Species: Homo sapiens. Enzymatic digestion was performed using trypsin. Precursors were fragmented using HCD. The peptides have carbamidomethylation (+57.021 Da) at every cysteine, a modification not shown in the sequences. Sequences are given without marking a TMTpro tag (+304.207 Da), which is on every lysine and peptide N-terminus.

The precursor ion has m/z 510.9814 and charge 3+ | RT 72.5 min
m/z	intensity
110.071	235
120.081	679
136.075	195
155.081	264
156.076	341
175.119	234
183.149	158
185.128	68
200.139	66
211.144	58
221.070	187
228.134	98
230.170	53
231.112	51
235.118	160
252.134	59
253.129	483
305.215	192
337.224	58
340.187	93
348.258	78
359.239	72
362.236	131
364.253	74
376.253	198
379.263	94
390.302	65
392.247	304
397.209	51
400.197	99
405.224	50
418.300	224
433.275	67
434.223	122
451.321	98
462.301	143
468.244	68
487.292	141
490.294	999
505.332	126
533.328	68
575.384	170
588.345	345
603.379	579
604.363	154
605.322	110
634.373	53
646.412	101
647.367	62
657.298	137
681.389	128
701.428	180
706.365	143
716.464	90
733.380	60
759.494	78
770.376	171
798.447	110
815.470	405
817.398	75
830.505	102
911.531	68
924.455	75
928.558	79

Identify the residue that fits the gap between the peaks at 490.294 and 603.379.
Gap: 113.085 | Match: leucine or isoleucine (L/I) | Residue mass: 113.084

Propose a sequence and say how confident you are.
GQILNLTQALR
Match confidence: confident, 99%

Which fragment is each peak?
y1 at 175.12, y3 at 359.24, y4 at 487.29, y5 at 588.35, y6 at 701.43, y7 at 815.47, y8 at 928.56, b1 at 362.24, b2 at 490.29, b3 at 603.38, b4 at 716.46, b5 at 830.51, y7-NH3 at 798.45, y8-NH3 at 911.53, a2 at 462.30, a3 at 575.38, whole tag at 305.22

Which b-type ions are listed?
b1, b2, b3, b4 and b5.